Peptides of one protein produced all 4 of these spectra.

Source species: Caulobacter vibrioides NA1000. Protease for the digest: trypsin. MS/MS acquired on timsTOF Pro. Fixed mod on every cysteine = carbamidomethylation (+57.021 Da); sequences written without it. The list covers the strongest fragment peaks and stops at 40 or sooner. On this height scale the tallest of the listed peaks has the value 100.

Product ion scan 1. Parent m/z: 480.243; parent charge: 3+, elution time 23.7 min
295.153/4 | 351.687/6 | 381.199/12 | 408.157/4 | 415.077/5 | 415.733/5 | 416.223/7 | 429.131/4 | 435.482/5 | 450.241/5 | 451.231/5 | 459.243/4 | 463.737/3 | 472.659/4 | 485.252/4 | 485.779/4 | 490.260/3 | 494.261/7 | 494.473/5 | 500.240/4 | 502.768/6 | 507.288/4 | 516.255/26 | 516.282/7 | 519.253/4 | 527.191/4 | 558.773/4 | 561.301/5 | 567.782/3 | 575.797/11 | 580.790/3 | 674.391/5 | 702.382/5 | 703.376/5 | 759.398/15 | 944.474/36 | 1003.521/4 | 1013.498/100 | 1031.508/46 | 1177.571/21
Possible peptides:
  RSHHALGANSFIE: 95%
Peak identities: 1013.498 b(10)-H2O, 1031.508 b(10), 944.474 b(9), 516.255 b(10)++, 1177.571 y(11)-H2O, 759.398 b(7), 381.199 b(3), 351.687 b(6)++, 702.382 b(6), 295.153 b(5)++, 459.243 internal-HHAL, 500.240 b(4)-H2O, 580.790 b(11)-H2O++, 463.737 b(9)-H2O++

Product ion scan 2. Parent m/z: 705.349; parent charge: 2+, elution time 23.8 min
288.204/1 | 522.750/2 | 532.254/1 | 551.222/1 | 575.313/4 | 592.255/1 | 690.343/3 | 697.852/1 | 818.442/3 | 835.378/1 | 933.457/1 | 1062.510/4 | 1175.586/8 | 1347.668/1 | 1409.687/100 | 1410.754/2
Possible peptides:
  SFIEDKDTGELR: 99%
Peak identities: 1409.687 parent, 1175.586 y(10), 575.313 y(5), 1062.510 y(9), 690.343 y(6), 818.442 y(7), 522.750 y(9)-H2O++, 933.457 y(8), 288.204 y(2), 835.378 b(7), 592.255 b(5)

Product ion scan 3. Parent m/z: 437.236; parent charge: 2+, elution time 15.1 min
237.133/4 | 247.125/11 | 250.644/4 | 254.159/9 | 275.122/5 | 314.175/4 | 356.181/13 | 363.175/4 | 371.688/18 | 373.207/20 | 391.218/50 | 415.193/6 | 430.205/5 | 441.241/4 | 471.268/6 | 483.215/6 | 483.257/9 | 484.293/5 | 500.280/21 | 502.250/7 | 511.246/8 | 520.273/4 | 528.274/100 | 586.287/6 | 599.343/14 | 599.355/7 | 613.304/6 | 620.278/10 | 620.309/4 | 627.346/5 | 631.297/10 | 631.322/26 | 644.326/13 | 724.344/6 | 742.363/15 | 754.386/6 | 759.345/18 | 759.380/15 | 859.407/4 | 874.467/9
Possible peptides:
  RPHHVDL: 95%
Peak identities: 528.274 b(4), 391.218 b(3), 500.280 a(4), 373.207 b(3)-H2O, 371.688 b(6)++, 742.363 b(6), 599.343 a(5), 247.125 y(2), 254.159 b(2), 483.257 y(4), 511.246 b(4)-NH3, 627.346 b(5), 275.122 internal-HH, 237.133 b(2)-NH3, 314.175 b(5)++, 363.175 b(6)-NH3++, 620.309 y(5)

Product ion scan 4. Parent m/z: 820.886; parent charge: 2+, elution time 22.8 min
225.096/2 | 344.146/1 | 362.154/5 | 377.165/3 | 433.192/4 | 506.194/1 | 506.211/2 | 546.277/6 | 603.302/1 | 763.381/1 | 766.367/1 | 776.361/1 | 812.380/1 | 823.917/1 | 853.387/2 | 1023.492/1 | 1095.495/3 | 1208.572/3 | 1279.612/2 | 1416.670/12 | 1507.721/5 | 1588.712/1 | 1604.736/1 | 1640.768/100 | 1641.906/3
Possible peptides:
  SHHALGANSFIEDKD: 99%
Peak identities: 1640.768 parent, 1416.670 y(13), 546.277 b(5), 1507.721 b(14), 362.154 b(3), 433.192 b(4), 377.165 y(3), 1095.495 y(10), 1208.572 y(11), 1279.612 y(12), 853.387 y(7), 506.211 y(4), 225.096 b(2), 766.367 y(6), 603.302 b(6), 812.380 parent-NH3++, 344.146 b(3)-H2O

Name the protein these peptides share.
Large ribosomal subunit protein bL32 (rpmF, B8GW65).

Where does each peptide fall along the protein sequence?
RSHHALGANSFIE (17-29), SHHALGANSFIEDKD (18-32), SFIEDKDTGELR (26-37), RPHHVDL (38-44).

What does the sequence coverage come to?
The sequence coverage is 28 of 60 residues, equal to 47%.